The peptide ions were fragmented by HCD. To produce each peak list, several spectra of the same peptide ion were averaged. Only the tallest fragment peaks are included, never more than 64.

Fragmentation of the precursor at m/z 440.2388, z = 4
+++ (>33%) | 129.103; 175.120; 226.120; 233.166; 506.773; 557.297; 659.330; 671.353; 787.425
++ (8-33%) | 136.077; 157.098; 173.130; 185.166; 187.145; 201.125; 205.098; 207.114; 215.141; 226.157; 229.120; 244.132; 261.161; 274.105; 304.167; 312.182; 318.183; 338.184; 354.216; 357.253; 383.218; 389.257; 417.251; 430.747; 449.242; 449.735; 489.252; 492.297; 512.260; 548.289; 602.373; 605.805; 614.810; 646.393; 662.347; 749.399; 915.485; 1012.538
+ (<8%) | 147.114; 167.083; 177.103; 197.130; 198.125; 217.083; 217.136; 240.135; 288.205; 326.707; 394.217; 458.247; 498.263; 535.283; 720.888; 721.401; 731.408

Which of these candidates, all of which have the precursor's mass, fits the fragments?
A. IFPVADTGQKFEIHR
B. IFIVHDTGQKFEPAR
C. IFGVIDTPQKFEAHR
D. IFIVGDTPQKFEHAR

C = IFGVIDTPQKFEAHR.

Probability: 0.99
Ions assigned: 129.10 -> int(GV-CO); 157.10 -> int(GV); 175.12 -> y1; 177.10 -> int(FG-CO); 198.13 -> int(PQ-CO); 201.13 -> int(ID-CO); 205.10 -> int(FG); 217.08 -> int(DT); 226.12 -> int(PQ); 229.12 -> int(ID); 233.17 -> a2; 261.16 -> b2; 304.17 -> int(FGV); 312.18 -> y2; 318.18 -> b3; 338.18 -> y8³⁺; 354.22 -> int(PQK); 383.22 -> y3; 389.26 -> a4; 394.22 -> y6²⁺; 417.25 -> b4; 449.24 -> y7-H2O²⁺; 449.74 -> y7-NH3²⁺; 458.25 -> y7²⁺; 498.26 -> y8-NH3²⁺; 506.77 -> y8²⁺; 512.26 -> y4; 548.29 -> y9-H2O²⁺; 557.30 -> y9²⁺; 605.81 -> y10-H2O²⁺; 614.81 -> y10²⁺; 659.33 -> y5; 662.35 -> y11-H2O²⁺; 671.35 -> y11²⁺; 720.89 -> y12²⁺; 721.40 -> y12²⁺ iso1; 749.40 -> y13²⁺; 787.43 -> y6; 915.49 -> y7; 1012.54 -> y8